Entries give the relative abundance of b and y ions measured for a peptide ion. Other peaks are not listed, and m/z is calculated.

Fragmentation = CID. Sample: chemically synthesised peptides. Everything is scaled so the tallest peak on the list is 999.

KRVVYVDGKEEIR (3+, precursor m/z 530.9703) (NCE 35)
175.119 Th, 172 <y1> | 209.126 Th, 23 <y3++> | 242.174 Th, 45 <b4++> | 285.203 Th, 35 <b2>
288.203 Th, 487 <y2> | 323.705 Th, 53 <b5++> | 337.695 Th, 97 <y5++> | 366.206 Th, 999 <y6++>
373.240 Th, 71 <b6++> | 384.272 Th, 72 <b3> | 417.246 Th, 182 <y3> | 423.719 Th, 342 <y7++>
430.753 Th, 211 <b7++> | 459.264 Th, 86 <b8++> | 473.254 Th, 239 <y8++> | 483.340 Th, 195 <b4>
523.311 Th, 353 <b9++> | 546.288 Th, 520 <y4> | 554.785 Th, 100 <y9++> | 587.833 Th, 103 <b10++>
604.320 Th, 49 <y10++> | 646.404 Th, 195 <b5> | 652.354 Th, 635 <b11++> | 653.854 Th, 108 <y11++>
674.383 Th, 164 <y5> | 708.896 Th, 140 <b12++> | 731.405 Th, 868 <y6> | 731.904 Th, 593 <y12++>
745.472 Th, 246 <b6> | 846.432 Th, 259 <y7> | 860.499 Th, 562 <b7> | 917.520 Th, 54 <b8>
945.500 Th, 21 <y8> | 1045.615 Th, 5 <b9> | 1108.563 Th, 2 <y9> | 1306.700 Th, 2 <y11>

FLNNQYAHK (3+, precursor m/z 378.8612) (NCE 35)
142.589 Th, 3 <y2++> | 147.113 Th, 39 <y1> | 178.108 Th, 5 <y3++> | 261.160 Th, 369 <b2>
284.172 Th, 39 <y2> | 355.209 Th, 215 <y3> | 380.690 Th, 6 <y6++> | 437.712 Th, 62 <y7++>
489.246 Th, 35 <b4> | 494.254 Th, 999 <y8++> | 494.735 Th, 862 <b8++> | 518.272 Th, 218 <y4>
617.304 Th, 92 <b5> | 646.331 Th, 44 <y5> | 760.374 Th, 19 <y6> | 780.367 Th, 4 <b6>
851.405 Th, 2 <b7> | 874.417 Th, 1 <y7>

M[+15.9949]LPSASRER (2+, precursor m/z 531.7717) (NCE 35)
175.119 Th, 192 <y1> | 261.127 Th, 91 <b2> | 274.151 Th, 12 <y4++> | 304.162 Th, 64 <y2>
309.670 Th, 25 <y5++> | 353.186 Th, 23 <y6++> | 358.180 Th, 36 <b3> | 380.195 Th, 26 <b7++>
401.712 Th, 999 <y7++> | 444.716 Th, 68 <b8++> | 445.212 Th, 45 <b4> | 458.254 Th, 72 <y8++>
460.263 Th, 144 <y3> | 516.249 Th, 300 <b5> | 547.295 Th, 48 <y4> | 603.281 Th, 25 <b6>
618.332 Th, 75 <y5> | 705.364 Th, 43 <y6> | 759.382 Th, 47 <b7> | 802.417 Th, 294 <y7>
888.424 Th, 305 <b8> | 915.501 Th, 24 <y8>

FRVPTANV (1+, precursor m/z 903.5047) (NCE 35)
303.166 Th, 33 <y3> | 304.177 Th, 404 <b2> | 403.245 Th, 326 <b3> | 404.214 Th, 38 <y4>
500.298 Th, 32 <b4> | 501.267 Th, 999 <y5> | 600.335 Th, 339 <y6> | 601.346 Th, 89 <b5>
672.383 Th, 195 <b6> | 756.436 Th, 74 <y7> | 786.426 Th, 859 <b7>

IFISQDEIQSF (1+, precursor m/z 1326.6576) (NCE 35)
374.244 Th, 6 <b3> | 381.177 Th, 9 <y3> | 461.276 Th, 18 <b4> | 494.261 Th, 12 <y4>
589.334 Th, 82 <b5> | 623.304 Th, 24 <y5> | 704.361 Th, 137 <b6> | 738.330 Th, 32 <y6>
833.404 Th, 587 <b7> | 866.389 Th, 66 <y7> | 946.488 Th, 999 <b8> | 953.421 Th, 232 <y8>
1066.505 Th, 126 <y9> | 1074.547 Th, 961 <b9> | 1161.579 Th, 747 <b10> | 1213.573 Th, 12 <y10>

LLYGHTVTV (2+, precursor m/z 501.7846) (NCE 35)
219.134 Th, 312 <y2> | 227.175 Th, 341 <b2> | 278.658 Th, 2 <y5++> | 307.169 Th, 2 <y6++>
318.202 Th, 15 <y3> | 343.187 Th, 42 <b6++> | 388.701 Th, 121 <y7++> | 390.239 Th, 55 <b3>
419.250 Th, 45 <y4> | 443.245 Th, 708 <b8++> | 445.243 Th, 91 <y8++> | 447.260 Th, 27 <b4>
556.309 Th, 22 <y5> | 584.319 Th, 25 <b5> | 613.330 Th, 103 <y6> | 685.367 Th, 22 <b6>
776.394 Th, 999 <y7> | 784.435 Th, 473 <b7> | 885.483 Th, 353 <b8> | 889.478 Th, 29 <y8>

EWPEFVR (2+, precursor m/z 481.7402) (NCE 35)
175.119 Th, 58 <y1> | 274.187 Th, 105 <y2> | 316.129 Th, 67 <b2> | 324.179 Th, 999 <y5++>
413.182 Th, 1 <b3> | 421.256 Th, 71 <y3> | 542.225 Th, 5 <b4> | 550.298 Th, 28 <y4>
647.351 Th, 279 <y5> | 689.293 Th, 1 <b5> | 788.361 Th, 3 <b6> | 833.430 Th, 4 <y6>

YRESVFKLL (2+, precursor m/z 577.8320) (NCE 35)
245.186 Th, 77 <y2> | 310.213 Th, 1 <y5++> | 318.161 Th, 48 <b5++> | 320.172 Th, 7 <b2>
373.281 Th, 24 <y3> | 418.250 Th, 1 <y7++> | 449.214 Th, 10 <b3> | 455.743 Th, 54 <b7++>
496.300 Th, 3 <y8++> | 512.285 Th, 999 <b8++> | 520.349 Th, 26 <y4> | 536.246 Th, 6 <b4>
619.418 Th, 2 <y5> | 635.315 Th, 101 <b5> | 706.450 Th, 4 <y6> | 782.383 Th, 235 <b6>
835.492 Th, 6 <y7> | 910.478 Th, 262 <b7> | 1023.562 Th, 3 <b8>

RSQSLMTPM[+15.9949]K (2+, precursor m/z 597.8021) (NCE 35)
244.140 Th, 234 <b2> | 294.148 Th, 91 <y2> | 312.148 Th, 16 <y5++> | 352.181 Th, 43 <b6++>
372.199 Th, 87 <b3> | 391.201 Th, 397 <y3> | 412.206 Th, 15 <y7++> | 451.232 Th, 171 <b8++>
476.236 Th, 100 <y8++> | 492.249 Th, 383 <y4> | 519.752 Th, 126 <y9++> | 524.749 Th, 314 <b9++>
572.315 Th, 359 <b5> | 623.289 Th, 40 <y5> | 703.356 Th, 264 <b6> | 736.373 Th, 36 <y6>
804.403 Th, 999 <b7> | 823.405 Th, 73 <y7> | 901.456 Th, 45 <b8> | 951.464 Th, 63 <y8>
1038.496 Th, 82 <y9> | 1048.491 Th, 299 <b9>

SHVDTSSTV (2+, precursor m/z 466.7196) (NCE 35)
219.134 Th, 352 <y2> | 220.100 Th, 32 <b4++> | 225.098 Th, 33 <b2> | 306.166 Th, 89 <y3>
314.140 Th, 2 <b6++> | 324.167 Th, 21 <b3> | 393.198 Th, 72 <y4> | 408.180 Th, 687 <b8++>
423.204 Th, 12 <y8++> | 439.194 Th, 158 <b4> | 494.246 Th, 37 <y5> | 540.241 Th, 109 <b5>
609.273 Th, 43 <y6> | 627.273 Th, 155 <b6> | 708.341 Th, 7 <y7> | 714.305 Th, 478 <b7>
815.353 Th, 999 <b8> | 845.400 Th, 1 <y8>

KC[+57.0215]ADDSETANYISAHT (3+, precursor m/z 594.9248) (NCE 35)
208.100 Th, 10 <y4++> | 238.102 Th, 5 <b4++> | 257.124 Th, 107 <y2> | 264.642 Th, 11 <y5++>
289.133 Th, 5 <b2> | 295.616 Th, 14 <b5++> | 328.162 Th, 121 <y3> | 339.132 Th, 7 <b6++>
346.174 Th, 36 <y6++> | 360.170 Th, 15 <b3> | 403.196 Th, 104 <y7++> | 403.653 Th, 104 <b7++>
415.194 Th, 932 <y4> | 438.714 Th, 47 <y8++> | 454.177 Th, 167 <b8++> | 475.197 Th, 46 <b4>
489.238 Th, 305 <y9++> | 489.695 Th, 305 <b9++> | 528.278 Th, 868 <y5> | 546.717 Th, 276 <b10++>
590.224 Th, 2 <b5> | 597.275 Th, 4 <y11++> | 628.248 Th, 777 <b11++> | 677.256 Th, 190 <b6>
684.790 Th, 999 <b12++> | 691.341 Th, 275 <y6> | 712.302 Th, 26 <y13++> | 728.306 Th, 265 <b13++>
763.825 Th, 171 <b14++> | 805.384 Th, 433 <y7> | 806.299 Th, 304 <b7> | 827.836 Th, 49 <y15++>
832.354 Th, 530 <b15++> | 876.421 Th, 64 <y8> | 907.346 Th, 78 <b8> | 977.469 Th, 22 <y9>
978.383 Th, 124 <b9> | 1092.426 Th, 50 <b10> | 1106.511 Th, 2 <y10> | 1255.490 Th, 14 <b11>

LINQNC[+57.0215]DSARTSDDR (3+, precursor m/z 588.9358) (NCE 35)
175.119 Th, 9 <y1> | 203.090 Th, 1 <y3++> | 227.175 Th, 45 <b2> | 290.146 Th, 90 <y2>
297.130 Th, 1 <y5++> | 341.218 Th, 13 <b3> | 375.180 Th, 5 <y6++> | 405.173 Th, 2 <y3>
410.699 Th, 6 <y7++> | 454.215 Th, 31 <y8++> | 469.277 Th, 15 <b4> | 492.205 Th, 2 <y4>
583.320 Th, 6 <b5> | 591.744 Th, 1 <y10++> | 593.253 Th, 1 <y5> | 637.301 Th, 2 <b11++>
648.765 Th, 132 <y11++> | 680.817 Th, 2 <b12++> | 712.795 Th, 88 <y12++> | 738.331 Th, 109 <b13++>
743.350 Th, 3 <b6> | 749.354 Th, 2 <y6> | 769.816 Th, 999 <y13++> | 795.844 Th, 10 <b14++>
820.391 Th, 1 <y7> | 826.358 Th, 29 <y14++> | 858.377 Th, 10 <b7> | 907.423 Th, 4 <y8>
945.409 Th, 1 <b8> | 1016.447 Th, 1 <b9> | 1022.450 Th, 1 <y9> | 1172.548 Th, 1 <b10>

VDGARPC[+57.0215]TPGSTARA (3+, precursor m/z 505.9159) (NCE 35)
209.624 Th, 2 <y4++> | 215.103 Th, 98 <b2> | 246.156 Th, 3 <y2> | 250.135 Th, 2 <b5++>
253.140 Th, 4 <y5++> | 272.124 Th, 10 <b3> | 317.193 Th, 13 <y3> | 330.177 Th, 571 <y7++>
343.161 Th, 12 <b4> | 378.677 Th, 14 <b7++> | 380.701 Th, 37 <y8++> | 418.241 Th, 46 <y4>
429.200 Th, 246 <b8++> | 460.716 Th, 13 <y9++> | 477.727 Th, 51 <b9++> | 499.262 Th, 80 <b5>
509.243 Th, 1 <y10++> | 549.753 Th, 26 <b11++> | 562.294 Th, 82 <y6> | 587.293 Th, 86 <y11++>
600.277 Th, 15 <b12++> | 622.812 Th, 40 <y12++> | 651.323 Th, 999 <y13++> | 659.347 Th, 361 <y7>
708.836 Th, 490 <y14++> | 713.846 Th, 29 <b14++> | 756.346 Th, 12 <b7> | 760.395 Th, 19 <y8>
857.393 Th, 152 <b8> | 1011.468 Th, 2 <b10> | 1017.478 Th, 1 <y10> | 1098.500 Th, 1 <b11>